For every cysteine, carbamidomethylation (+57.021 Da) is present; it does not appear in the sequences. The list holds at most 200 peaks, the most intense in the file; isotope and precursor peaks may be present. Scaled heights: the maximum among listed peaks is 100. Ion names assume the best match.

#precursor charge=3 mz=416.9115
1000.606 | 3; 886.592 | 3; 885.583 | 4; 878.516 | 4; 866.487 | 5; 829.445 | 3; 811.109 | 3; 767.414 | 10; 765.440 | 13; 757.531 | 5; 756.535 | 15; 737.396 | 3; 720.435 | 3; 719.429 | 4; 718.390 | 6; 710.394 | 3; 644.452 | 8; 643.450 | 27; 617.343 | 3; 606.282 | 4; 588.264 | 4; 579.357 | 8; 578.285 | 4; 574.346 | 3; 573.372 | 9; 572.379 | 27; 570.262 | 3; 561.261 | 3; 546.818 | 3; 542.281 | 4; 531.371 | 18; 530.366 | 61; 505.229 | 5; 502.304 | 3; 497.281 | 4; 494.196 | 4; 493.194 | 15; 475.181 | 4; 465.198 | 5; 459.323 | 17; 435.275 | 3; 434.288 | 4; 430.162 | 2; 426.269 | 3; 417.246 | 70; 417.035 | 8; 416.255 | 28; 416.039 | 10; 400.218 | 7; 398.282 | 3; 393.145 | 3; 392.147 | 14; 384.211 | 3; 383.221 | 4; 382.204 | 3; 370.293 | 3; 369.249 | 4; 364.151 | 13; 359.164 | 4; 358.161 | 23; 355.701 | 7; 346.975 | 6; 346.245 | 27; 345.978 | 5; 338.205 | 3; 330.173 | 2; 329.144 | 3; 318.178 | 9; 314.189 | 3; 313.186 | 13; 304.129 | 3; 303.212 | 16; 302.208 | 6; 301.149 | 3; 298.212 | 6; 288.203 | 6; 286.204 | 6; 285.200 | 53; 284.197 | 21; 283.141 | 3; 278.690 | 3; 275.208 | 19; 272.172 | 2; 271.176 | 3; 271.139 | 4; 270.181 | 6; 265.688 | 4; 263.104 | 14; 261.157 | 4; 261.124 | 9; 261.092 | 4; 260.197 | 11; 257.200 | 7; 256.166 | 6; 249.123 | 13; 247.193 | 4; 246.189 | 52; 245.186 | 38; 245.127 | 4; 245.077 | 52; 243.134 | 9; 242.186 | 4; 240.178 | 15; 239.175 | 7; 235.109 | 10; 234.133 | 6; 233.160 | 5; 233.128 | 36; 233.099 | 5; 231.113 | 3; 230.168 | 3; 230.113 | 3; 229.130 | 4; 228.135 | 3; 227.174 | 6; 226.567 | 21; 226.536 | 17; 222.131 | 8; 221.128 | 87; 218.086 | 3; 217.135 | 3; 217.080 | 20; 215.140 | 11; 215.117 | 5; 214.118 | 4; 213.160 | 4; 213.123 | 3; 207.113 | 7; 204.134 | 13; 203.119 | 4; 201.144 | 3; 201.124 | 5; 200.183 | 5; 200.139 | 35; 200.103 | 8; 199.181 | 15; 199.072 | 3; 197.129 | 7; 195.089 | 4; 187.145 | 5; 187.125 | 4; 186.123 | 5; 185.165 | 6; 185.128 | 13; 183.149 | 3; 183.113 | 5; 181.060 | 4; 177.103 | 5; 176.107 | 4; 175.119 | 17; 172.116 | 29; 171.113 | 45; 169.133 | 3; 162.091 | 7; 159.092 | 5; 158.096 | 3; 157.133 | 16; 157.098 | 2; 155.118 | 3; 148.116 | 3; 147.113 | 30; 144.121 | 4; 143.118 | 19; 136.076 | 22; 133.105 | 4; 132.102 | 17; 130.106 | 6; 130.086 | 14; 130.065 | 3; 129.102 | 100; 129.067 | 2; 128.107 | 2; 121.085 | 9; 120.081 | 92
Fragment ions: 147.11 (y1); 275.21 (y2); 346.25 (y3); 230.17 (y4++); 530.37 (y5); 265.69 (y5++); 643.45 (y6); 756.54 (y7); 885.58 (y8); 1000.61 (y9); 249.12 (b2); 364.15 (b3); 493.19 (b4); 606.28 (b5); 129.10 (y1-H2O); 130.09 (y1-NH3); 434.29 (y8-H2O++); 231.11 (b2-H2O); 475.18 (b4-H2O); 588.26 (b5-H2O); 221.13 (a2); 465.20 (a4); 578.29 (a5); 256.17 (int(ALA)); 298.21 (int(LIA)); 358.16 (int(DEL)); 369.25 (int(IALA)); 392.15 (int(FDE)); 505.23 (int(FDEL)); 120.08 (immonium F); 121.09 (immonium F isotope); 130.11 (y1-H2O isotope); 148.12 (y1 isotope); 222.13 (a2 isotope); 359.16 (int(DEL) isotope); 494.20 (b4 isotope); 531.37 (y5 isotope); 644.45 (y6 isotope); 757.53 (y7 isotope); 886.59 (y8 isotope)
Candidate: TFDELIALAKK
Match confidence: 99%
Theoretical neutral mass: 1247.7125 Da; Precursor mass error: +0.1 ppm; Matched intensity: 35%; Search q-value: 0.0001; From protein: Maltose-binding periplasmic protein (Ferpe_0984, H9UC51); Residues: 144-154; Measured neutral mass: 1247.713 Da

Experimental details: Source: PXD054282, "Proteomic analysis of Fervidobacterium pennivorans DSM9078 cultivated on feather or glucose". Origin (species): Fervidobacterium pennivorans DSM 9078. Sample conditions: strain: DSM 9078; genome: CP003260. Cleaved with trypsin. Spectra were acquired on Orbitrap Exploris 480.